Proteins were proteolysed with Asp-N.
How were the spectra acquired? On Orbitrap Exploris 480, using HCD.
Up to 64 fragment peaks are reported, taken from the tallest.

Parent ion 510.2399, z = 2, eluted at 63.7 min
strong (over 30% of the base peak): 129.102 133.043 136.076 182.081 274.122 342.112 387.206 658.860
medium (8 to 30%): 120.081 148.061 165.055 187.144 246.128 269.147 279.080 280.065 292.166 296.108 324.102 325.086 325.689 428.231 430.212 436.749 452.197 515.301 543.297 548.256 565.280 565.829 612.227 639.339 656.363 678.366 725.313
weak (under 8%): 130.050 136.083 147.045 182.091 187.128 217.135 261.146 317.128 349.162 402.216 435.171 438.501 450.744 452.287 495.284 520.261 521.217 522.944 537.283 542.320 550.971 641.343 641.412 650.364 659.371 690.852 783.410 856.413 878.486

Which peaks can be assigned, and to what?
182.081: y1; 342.112: y2; 856.413: y6; 292.166: b2; 452.197: b3; 565.280: b4; 678.366: b5; 324.102: y2-H2O; 435.171: b3-NH3; 548.256: b4-NH3; 537.283: a4; 387.206: C[Carbamidomethyl]LI internal; 402.216: KC[Carbamidomethyl]L internal; 515.301: KC[Carbamidomethyl]LI internal; 133.043: imm C(cam); 136.076: imm Y

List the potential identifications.
YKC[Carbamidomethyl]LIC[Carbamidomethyl]Y
Conf.: 99%
Other candidates: none

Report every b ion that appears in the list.
b2, b3, b4 and b5.

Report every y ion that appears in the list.
y1, y2 and y6.